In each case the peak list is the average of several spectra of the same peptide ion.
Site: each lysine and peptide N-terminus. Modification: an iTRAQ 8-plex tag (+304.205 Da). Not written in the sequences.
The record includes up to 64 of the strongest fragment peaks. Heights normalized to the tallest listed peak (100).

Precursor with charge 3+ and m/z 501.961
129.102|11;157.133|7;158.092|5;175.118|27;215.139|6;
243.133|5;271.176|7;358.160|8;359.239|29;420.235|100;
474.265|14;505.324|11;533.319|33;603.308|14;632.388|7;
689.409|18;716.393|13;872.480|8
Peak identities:
y1	175.118
y3	359.239
y4	474.265
y5	603.308
y6	716.393
y8	872.480
b1	420.235
b2	533.319
b3	632.388
b4	689.409
y1-NH3	158.092
y2-NH3	271.176
a2	505.324
int(LE-CO)	215.139
int(LE)	243.133
int(LED)	358.160
Interpretation: DLVGVLEDAIR
Confidence: confident
PTMs: only the fixed ones
Formula: C59[13C]7H114N17[15N]O21
Monoisotopic mass: 1502.8611 Da
Explained intensity: 95%
Bonds covered: 9 of 10
Order not shown by the fragments: A9-I10

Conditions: The specimen is from Arabidopsis thaliana. The fragments were produced by HCD.